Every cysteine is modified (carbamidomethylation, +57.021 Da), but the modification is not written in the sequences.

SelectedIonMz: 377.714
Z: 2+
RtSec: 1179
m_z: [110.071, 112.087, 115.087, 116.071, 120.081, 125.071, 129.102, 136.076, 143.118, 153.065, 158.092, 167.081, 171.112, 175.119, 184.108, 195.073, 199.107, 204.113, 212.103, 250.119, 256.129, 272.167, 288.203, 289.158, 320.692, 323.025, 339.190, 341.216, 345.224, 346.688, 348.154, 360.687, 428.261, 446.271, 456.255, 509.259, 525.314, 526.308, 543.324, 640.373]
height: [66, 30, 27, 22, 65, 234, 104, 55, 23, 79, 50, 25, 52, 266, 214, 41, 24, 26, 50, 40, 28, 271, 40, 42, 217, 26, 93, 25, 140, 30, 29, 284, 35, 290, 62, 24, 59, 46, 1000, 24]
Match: NPPTGLR
Probability: 0.99
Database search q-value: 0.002
Measured neutral mass: 753.413 Da
Fragment matches:
immonium R-NH3 112.087
int GL-CO 143.118
y1-NH3 158.092
int GL 171.112
y1 175.119
a2 184.108
b2-NH3 195.073
int PT 199.107
b2 212.103
int PTG 256.129
y5++ 272.167
y2 288.203
y6++ 320.692
y3 345.224
y4-H2O 428.261
y4 446.271
y5-H2O 525.314
y5 543.324
y6 640.373

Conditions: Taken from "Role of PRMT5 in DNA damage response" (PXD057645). The sample is from Homo sapiens. Digested with trypsin. Spectra from Orbitrap Exploris 240, fragmentation method HCD.